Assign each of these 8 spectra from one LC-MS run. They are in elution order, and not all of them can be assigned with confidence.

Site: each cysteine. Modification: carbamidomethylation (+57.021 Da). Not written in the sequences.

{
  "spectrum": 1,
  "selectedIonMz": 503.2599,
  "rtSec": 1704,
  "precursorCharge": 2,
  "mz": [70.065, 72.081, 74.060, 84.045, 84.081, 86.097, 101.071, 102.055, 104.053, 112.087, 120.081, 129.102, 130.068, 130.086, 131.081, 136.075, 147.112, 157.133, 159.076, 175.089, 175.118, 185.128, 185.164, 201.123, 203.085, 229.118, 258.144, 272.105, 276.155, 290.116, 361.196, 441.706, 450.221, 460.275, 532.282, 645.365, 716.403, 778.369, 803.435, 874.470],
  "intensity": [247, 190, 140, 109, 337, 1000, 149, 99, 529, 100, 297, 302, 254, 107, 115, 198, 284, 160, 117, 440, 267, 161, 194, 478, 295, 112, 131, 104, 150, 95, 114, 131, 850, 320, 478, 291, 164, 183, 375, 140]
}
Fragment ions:
m/z 74.060: imm T
m/z 84.045: imm Q-NH3
m/z 86.097: imm L/I
m/z 101.071: imm Q
m/z 104.053: imm M
m/z 112.087: imm R-NH3
m/z 131.081: AS-CO internal
m/z 157.133: AI-CO internal
m/z 159.076: AS internal
m/z 175.089: a(2)
m/z 175.118: y(1)
m/z 185.128: AI internal
m/z 203.085: b(2)
m/z 272.105: b(3)-H2O
m/z 290.116: b(3)
m/z 532.282: y(4)
m/z 645.365: y(5)
m/z 716.403: y(6)
m/z 803.435: y(7)
m/z 874.470: y(8)
Call: MASAITQQR [very strong]
Formula: C40H72N14O14S; Monoisotopic mass: 1004.5073 Da; Matched intensity: 51%; Order taken from the database: T6-Q8

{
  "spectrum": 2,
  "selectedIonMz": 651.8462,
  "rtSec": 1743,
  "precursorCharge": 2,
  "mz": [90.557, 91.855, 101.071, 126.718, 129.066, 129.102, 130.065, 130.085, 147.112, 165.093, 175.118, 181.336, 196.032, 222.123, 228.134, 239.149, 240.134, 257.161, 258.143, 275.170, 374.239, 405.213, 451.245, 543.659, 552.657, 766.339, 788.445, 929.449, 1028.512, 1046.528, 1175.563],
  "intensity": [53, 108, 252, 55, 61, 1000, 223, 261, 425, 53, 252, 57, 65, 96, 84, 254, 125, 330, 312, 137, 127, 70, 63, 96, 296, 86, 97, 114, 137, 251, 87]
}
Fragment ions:
m/z 101.071: imm Q
m/z 129.102: y(1)-H2O
m/z 130.085: y(1)-NH3
m/z 147.112: y(1)
m/z 228.134: VQ internal
m/z 239.149: b(2)-H2O
m/z 240.134: b(2)-NH3
m/z 257.161: b(2)
m/z 258.143: y(2)-NH3
m/z 275.170: y(2)
m/z 374.239: y(3)
m/z 788.445: y(7)
m/z 929.449: b(8)
m/z 1028.512: b(9)
m/z 1046.528: y(9)
Call: KQEEAETLVQK [very strong]
Formula: C55H95N15O21; Monoisotopic mass: 1301.6827 Da; Matched intensity: 69%; Order taken from the database: K1-Q2, A5-L8

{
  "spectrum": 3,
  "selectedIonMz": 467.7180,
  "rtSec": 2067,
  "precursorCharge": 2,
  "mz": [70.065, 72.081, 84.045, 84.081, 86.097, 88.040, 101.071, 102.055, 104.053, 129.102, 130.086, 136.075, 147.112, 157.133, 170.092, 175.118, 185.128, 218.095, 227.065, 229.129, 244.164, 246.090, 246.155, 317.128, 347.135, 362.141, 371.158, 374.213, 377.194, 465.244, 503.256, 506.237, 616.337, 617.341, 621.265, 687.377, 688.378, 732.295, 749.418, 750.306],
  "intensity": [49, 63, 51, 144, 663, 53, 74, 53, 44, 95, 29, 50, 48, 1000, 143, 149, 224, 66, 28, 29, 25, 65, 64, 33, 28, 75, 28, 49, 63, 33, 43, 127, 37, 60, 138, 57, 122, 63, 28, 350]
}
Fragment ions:
m/z 84.045: imm E-H2O
m/z 86.097: imm L/I
m/z 88.040: imm D
m/z 102.055: imm E
m/z 104.053: imm M
m/z 157.133: a(2)
m/z 175.118: y(1)
m/z 185.128: b(2)
m/z 229.129: y(2)-NH3
m/z 246.155: y(2)
m/z 377.194: y(3)
m/z 506.237: y(4)
m/z 621.265: y(5)
m/z 732.295: y(6)-H2O
m/z 750.306: y(6)
Call: AIEDEMAR [very strong]
Formula: C37H63N11O15S; Monoisotopic mass: 933.4226 Da; Matched intensity: 68%; Order taken from the database: A1-I2

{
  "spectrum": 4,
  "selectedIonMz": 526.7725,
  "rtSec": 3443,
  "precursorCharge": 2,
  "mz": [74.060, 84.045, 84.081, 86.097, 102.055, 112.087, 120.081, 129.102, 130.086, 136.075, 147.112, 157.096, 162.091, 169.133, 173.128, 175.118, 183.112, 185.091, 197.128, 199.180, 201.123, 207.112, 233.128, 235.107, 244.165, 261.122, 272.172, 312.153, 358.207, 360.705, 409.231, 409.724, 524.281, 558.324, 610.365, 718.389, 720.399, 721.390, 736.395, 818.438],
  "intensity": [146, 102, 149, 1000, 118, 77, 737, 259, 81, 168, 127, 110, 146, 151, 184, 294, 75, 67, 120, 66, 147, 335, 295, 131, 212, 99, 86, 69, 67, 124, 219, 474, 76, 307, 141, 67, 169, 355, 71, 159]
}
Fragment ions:
m/z 84.081: imm K-NH3
m/z 86.097: imm L/I
m/z 120.081: imm F
m/z 129.102: y(1)-H2O
m/z 130.086: y(1)-NH3
m/z 136.075: imm Y
m/z 147.112: y(1)
m/z 157.096: SP-CO internal
m/z 173.128: SL-CO internal
m/z 183.112: SL-H2O internal
m/z 185.091: SP internal
m/z 201.123: SL internal
m/z 207.112: a(2)
m/z 233.128: PY-CO internal
m/z 235.107: b(2)
m/z 244.165: y(2)
m/z 261.122: PY internal
m/z 358.207: y(3)
m/z 409.724: y(7)^2
m/z 558.324: y(5)
m/z 721.390: y(6)
m/z 818.438: y(7)
Call: FSPYSLNPK [very strong]
Formula: C50H73N11O14; Monoisotopic mass: 1051.5338 Da; Matched intensity: 71%; Order taken from the database: F1-S2, S5-L6

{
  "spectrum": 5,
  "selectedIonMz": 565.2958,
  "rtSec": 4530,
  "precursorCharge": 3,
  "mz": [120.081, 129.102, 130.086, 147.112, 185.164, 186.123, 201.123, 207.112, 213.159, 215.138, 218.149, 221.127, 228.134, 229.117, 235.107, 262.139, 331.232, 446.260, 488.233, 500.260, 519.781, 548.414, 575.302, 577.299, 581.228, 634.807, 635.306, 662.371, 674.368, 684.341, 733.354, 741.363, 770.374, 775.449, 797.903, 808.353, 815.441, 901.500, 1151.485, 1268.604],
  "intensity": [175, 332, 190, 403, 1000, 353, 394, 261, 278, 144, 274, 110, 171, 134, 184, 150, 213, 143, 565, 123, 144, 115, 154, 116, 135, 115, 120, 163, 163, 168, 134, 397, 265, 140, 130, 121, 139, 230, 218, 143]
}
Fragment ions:
m/z 129.102: y(1)-H2O
m/z 130.086: y(1)-NH3
m/z 147.112: y(1)
m/z 185.164: a(2)
m/z 201.123: y(2)-NH3
m/z 213.159: b(2)
m/z 218.149: y(2)
m/z 228.134: LN internal
m/z 229.117: VE internal
m/z 331.232: y(3)
m/z 446.260: y(4)
m/z 519.781: y(9)^2
m/z 575.302: y(5)
m/z 577.299: y(10)^2
m/z 634.807: y(11)^2
m/z 635.306: y(11)^2 isotope
m/z 674.368: y(6)
m/z 684.341: y(12)^2
m/z 741.363: y(13)^2
m/z 797.903: y(14)^2
m/z 901.500: y(8)
m/z 1268.604: y(11)
Call: VLNVDDHNLVEDLAK [very strong]
Formula: C73H120N20O26; Monoisotopic mass: 1692.8683 Da; Matched intensity: 61%; Order taken from the database: N8-L9

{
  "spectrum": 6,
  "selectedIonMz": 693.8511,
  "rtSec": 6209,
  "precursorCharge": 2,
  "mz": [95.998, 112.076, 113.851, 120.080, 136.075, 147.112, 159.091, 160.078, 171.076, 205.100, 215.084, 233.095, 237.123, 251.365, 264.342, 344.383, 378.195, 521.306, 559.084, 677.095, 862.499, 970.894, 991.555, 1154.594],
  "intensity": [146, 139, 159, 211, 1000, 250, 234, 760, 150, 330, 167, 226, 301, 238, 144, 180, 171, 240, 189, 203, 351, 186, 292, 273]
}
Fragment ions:
m/z 120.080: imm F
m/z 136.075: imm Y
m/z 147.112: y(1)
m/z 205.100: a(2)
m/z 215.084: b(2)-H2O
m/z 233.095: b(2)
m/z 521.306: y(4)
m/z 862.499: y(7)
m/z 1154.594: y(9)
Call: MTYEELVNFLK [very strong]
Formula: C64H99N13O19S; Monoisotopic mass: 1385.6901 Da; Matched intensity: 47%; Order taken from the database: M1-T2, Y3-E4, E5-V7, N8-L10

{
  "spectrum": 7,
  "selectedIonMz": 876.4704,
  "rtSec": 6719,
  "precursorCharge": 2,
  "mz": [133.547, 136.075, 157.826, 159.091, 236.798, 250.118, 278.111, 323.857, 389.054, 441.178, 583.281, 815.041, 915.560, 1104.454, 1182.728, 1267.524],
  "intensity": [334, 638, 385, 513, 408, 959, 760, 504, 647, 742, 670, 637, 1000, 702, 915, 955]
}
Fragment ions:
m/z 136.075: imm Y
m/z 250.118: a(2)
m/z 278.111: b(2)
m/z 441.178: b(3)
m/z 915.560: y(8)
m/z 1182.728: y(11)
Call: NYYEPGIPLILNFAK [strong]
Formula: C85H126N18O22; Monoisotopic mass: 1750.9294 Da; Matched intensity: 47%; Order taken from the database: N1-Y2, P5-I7, P8-K15

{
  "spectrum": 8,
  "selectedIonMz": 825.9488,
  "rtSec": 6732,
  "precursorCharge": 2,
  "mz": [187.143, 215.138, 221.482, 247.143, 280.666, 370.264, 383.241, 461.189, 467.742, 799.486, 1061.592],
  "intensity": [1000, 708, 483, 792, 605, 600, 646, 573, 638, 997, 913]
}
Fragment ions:
m/z 187.143: a(2)
m/z 215.138: b(2)
m/z 247.143: FV internal
m/z 799.486: y(7)
m/z 1061.592: y(9)
Call: TIFVEDFPTDLILK [weak]

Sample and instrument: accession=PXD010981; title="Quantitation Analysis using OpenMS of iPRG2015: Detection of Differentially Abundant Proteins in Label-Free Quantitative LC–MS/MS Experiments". The sample was taken from Saccharomyces cerevisiae. Sample details: strain: S288c (ATCC 204508); material: tryptic digest of whole cells with spiked-in protein digests; spike-in mixture: sample 1. Protease for the digest: trypsin. Precursors were fragmented using HCD; instrument: Q Exactive.